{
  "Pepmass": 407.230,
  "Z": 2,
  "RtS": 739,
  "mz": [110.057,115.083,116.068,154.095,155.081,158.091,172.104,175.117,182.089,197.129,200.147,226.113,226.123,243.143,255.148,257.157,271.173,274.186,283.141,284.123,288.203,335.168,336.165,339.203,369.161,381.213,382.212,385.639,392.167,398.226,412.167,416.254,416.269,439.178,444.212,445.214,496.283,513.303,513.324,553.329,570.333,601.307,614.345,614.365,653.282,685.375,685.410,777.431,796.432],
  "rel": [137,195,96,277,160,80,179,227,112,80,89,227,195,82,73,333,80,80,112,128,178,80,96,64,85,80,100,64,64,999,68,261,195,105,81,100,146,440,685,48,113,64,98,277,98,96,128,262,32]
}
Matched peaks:
158.091  y(1)-NH3
172.104  a(2)
175.117  y(1)
182.089  b(2)-H2O
226.123  int. PQ
257.157  y(4)++
271.173  y(2)-NH3
283.141  b(3)-H2O
284.123  b(3)-NH3
288.203  y(2)
339.203  int. PQL
398.226  prec-H2O++
416.269  y(3)
496.283  y(4)-NH3
513.324  y(4)
614.365  y(5)
685.410  y(6)
Shortlist: {"QATPQLR": "very high"}
Mods: none | Formula: C34H60N12O11 | Monoisotopic mass: 812.4505 Da | Intensity explained: 51% | Residues the ladder does not order: none

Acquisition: Experimental condition: organism: Mycobacterium bovis BCG; medium: Sauton medium; extract: SDS-PAGE gel band, in-gel trypsin digest. Digestion protease: trypsin. Note that the instrument was TripleTOF 5600.